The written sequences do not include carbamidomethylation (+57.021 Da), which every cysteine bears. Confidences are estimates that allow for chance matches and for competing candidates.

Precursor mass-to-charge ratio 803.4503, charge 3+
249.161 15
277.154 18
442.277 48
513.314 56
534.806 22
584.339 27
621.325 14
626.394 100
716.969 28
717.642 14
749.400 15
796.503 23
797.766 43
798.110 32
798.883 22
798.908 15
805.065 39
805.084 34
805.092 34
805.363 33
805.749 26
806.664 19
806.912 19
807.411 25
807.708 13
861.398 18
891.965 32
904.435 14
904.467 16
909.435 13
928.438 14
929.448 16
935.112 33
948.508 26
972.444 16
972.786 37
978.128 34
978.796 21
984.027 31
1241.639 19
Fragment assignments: y4 at 442.277; y5 at 513.314; y6 at 626.394; y8 at 796.503; y12 at 1241.639; y12 2+ at 621.325; b9 2+ at 534.806; b10 2+ at 584.339; b13 2+ at 749.400; b14 2+ at 806.912; b16 2+ at 891.965; b17 2+ at 948.508; b18 2+ at 984.027; precursor-NH3 3+ at 797.766; b14 2+ 13C at 807.411
Candidate: MKDEKPLILVTNDDGILAPGIR
Est. probability: 90%
Modified residues: none
Formula: C106H182N28O33S
Share of listed intensity explained: 47%
Backbone bonds with an ion: 7 of 21
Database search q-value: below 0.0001
Order not fixed by the main ion series: M1-L9, T11-D13, G15-I16, P19-R22

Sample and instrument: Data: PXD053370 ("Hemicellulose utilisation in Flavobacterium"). The sample comes from Flavobacterium sp. F52. Digestion enzyme: trypsin. What were the spectra measured on? Orbitrap Fusion.